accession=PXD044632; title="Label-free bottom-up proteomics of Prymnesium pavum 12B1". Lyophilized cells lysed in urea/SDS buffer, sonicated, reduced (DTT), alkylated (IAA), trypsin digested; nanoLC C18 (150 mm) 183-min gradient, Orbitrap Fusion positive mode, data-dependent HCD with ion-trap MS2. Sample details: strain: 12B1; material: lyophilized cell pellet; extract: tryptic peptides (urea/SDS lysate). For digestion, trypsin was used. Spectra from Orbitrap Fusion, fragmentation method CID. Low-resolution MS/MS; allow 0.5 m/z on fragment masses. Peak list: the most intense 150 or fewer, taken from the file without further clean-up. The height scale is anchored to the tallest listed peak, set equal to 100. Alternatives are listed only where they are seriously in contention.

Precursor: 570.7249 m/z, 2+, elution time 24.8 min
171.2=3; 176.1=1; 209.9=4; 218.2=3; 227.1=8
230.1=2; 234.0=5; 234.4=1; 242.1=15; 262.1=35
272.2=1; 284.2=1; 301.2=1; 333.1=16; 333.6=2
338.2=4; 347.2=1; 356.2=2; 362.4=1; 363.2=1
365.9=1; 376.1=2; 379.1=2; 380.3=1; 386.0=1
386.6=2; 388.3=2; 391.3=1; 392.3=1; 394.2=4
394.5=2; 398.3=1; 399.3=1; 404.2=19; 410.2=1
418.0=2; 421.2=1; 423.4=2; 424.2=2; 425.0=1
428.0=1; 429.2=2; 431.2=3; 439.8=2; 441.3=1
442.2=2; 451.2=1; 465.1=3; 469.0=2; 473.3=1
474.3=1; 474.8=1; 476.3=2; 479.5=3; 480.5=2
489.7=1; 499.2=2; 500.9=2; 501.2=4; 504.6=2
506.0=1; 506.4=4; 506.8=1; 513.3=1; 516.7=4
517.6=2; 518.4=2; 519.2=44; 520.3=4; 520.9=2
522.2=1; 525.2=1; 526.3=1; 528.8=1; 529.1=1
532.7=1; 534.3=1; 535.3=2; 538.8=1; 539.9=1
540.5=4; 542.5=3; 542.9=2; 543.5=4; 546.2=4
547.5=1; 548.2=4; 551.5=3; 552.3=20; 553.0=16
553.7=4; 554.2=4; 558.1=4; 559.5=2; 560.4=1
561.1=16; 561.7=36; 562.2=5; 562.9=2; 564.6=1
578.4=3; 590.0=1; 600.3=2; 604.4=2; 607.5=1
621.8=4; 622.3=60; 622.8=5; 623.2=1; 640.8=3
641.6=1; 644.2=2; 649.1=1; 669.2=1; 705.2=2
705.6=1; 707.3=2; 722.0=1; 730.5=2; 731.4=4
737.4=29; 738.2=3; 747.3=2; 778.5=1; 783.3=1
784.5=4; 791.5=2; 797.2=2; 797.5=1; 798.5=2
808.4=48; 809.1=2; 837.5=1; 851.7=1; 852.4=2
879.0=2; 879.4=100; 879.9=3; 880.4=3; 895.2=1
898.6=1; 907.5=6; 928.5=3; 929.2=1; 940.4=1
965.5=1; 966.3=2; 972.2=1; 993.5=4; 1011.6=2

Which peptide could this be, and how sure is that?
TC[Carbamidomethyl]AADPMC[Carbamidomethyl]SK (confidence 0.99)

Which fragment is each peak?
b2 = 262.1; b3 = 333.1; y3 = 394.2; b4 = 404.2; b5-H2O = 501.2; b5 = 519.2; p-H2O^2+ = 561.7; y5 = 622.3; y6 = 737.4; y6 M+1 = 738.2; b7 = 747.3; y7 = 808.4; y8 = 879.4; b8 = 907.5

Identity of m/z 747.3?
The ion b7 accounts for m/z 747.3: the first 7 residues (TCAADPM), charge 1+.

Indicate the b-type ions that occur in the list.
b2, b3, b4, b5, b7 and b8.